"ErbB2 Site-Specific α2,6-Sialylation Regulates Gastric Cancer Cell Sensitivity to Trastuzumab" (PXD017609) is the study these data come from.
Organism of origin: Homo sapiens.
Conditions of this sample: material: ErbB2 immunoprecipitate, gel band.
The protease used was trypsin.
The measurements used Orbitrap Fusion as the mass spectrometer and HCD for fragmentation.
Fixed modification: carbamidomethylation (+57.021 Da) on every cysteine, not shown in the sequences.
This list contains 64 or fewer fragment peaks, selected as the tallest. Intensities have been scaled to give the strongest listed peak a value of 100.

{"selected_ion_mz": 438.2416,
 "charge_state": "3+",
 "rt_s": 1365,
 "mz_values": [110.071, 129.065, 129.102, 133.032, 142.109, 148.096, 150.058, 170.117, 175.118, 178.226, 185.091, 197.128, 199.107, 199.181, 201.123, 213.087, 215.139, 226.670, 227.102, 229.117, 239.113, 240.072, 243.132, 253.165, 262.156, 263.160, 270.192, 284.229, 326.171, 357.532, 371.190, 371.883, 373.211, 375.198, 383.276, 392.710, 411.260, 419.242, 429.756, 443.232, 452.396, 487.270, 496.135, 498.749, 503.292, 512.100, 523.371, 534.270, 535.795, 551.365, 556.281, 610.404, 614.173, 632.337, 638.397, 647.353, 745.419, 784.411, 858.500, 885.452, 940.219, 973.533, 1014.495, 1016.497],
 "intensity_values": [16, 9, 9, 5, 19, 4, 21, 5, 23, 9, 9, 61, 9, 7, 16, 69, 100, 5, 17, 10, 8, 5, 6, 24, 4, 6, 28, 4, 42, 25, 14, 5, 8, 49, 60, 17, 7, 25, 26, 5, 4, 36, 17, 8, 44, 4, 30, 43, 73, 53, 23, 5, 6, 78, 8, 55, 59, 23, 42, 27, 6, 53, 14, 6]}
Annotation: 175.118 is y1 +R; 375.198 is y3 +GE(me); 503.292 is y4 +K; 632.337 is y5 +E; 745.419 is y6 +L; 373.211 is y6^2+; 858.500 is y7 +L; 429.756 is y7^2+; 973.533 is y8 +D; 487.270 is y8^2+; 535.795 is y9^2+ +P; 357.532 is y9^3+; 243.132 is b2 +EI; 215.139 is a2; 326.171 is int IPD
Likeliest peptide: EIPDLLEKGE(me)R
Confidence: highly likely, 85%
Calculated mass: 1311.7034 Da
Bonds covered: 8 of 10
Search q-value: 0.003
Precursor neutral mass: 1311.703 Da
Residues the ladder does not order: E1-I2, G9-E10